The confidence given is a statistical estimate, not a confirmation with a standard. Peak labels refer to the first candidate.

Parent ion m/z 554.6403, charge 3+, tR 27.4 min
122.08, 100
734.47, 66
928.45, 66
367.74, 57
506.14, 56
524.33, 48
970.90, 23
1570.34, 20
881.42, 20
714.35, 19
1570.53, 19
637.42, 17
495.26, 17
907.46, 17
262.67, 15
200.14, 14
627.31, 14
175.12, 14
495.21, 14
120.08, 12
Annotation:
175.12 → y1
524.33 → y4
262.67 → y4++
637.42 → y5
734.47 → y6
367.74 → y6++
627.31 → b5
714.35 → b6
928.45 → b8
Candidate peptides: {"QRDNLSVDPLHVLR": "90%"}
Precursor mass error: -1.1 ppm
Intensity explained: 50%
Bond coverage: 6 of 13
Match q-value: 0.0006
Protein match: Clathrin heavy chain (SS50377_14164, V6LQ88)
Position in protein: 1634-1647
Protein's organism: Spironucleus salmonicida
Observed mass: 1660.899 Da

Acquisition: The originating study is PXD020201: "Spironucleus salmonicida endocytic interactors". This one is from Spironucleus salmonicida. The sample: extract: native anti-HA co-immunoprecipitation eluate. Digestion protease: trypsin. Spectra from Orbitrap Fusion Lumos.